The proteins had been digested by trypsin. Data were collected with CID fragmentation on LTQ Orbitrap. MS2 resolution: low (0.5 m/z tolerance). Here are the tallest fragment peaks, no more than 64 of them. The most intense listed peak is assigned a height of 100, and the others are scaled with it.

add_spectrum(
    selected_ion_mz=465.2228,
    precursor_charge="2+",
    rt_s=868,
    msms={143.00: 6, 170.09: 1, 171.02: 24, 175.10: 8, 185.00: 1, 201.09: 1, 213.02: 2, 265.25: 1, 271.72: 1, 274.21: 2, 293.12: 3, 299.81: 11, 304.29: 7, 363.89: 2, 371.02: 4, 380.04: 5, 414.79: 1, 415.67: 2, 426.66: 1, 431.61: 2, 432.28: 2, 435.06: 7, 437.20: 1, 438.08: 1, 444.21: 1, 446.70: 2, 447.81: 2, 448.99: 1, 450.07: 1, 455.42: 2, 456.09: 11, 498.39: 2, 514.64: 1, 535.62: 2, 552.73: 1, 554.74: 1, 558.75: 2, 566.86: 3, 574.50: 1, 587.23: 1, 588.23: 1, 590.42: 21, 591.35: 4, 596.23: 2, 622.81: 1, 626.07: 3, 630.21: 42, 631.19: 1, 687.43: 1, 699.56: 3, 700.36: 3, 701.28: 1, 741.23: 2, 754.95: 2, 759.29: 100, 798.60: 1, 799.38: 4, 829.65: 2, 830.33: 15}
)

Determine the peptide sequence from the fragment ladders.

The precursor m/z of 465.2228 at charge 2+ translates to a neutral mass of 928.431 Da.

y ions, from the C-terminus, starting at water plus a proton (19.018):
y1 175.10: +156.08 = R
y2 304.29: +129.19 = E
y4 630.21: +325.92 = possibly Y + Y
y5 759.29: +129.08 = E
y6 830.33: +71.04 = A
MH+ minus the last y ion: 99.11 = V

Beginning at a proton (1.007), read the b ions from the N-terminus:
b2 171.02: +170.01 = a gap that may be A + V, or G + L/I (this step gives no order)
b3 299.81: +128.79 = E
b5 626.07: +326.26 = possibly Y + Y
Beyond the last b ion, up to the whole peptide (MH+, less water): 285.36 = a gap that may be E + R, or V + W (this step gives no order)

These steps get as far as VAE<326.26>ER, leaving the gaps open.

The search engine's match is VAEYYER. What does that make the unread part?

YY accounts for the 326.26 gap (calc. 326.127).
Calculated mass 928.429 Da; observed 928.431 Da.

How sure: confident
Matched peaks: 143.00 a2, 171.02 b2, 175.10 y1, 299.81 b3, 304.29 y2, 380.04 y5^2, 435.06 a4, 456.09 precursor-H2O^2, 626.07 b5, 630.21 y4, 631.19 y4 iso1, 759.29 y5, 830.33 y6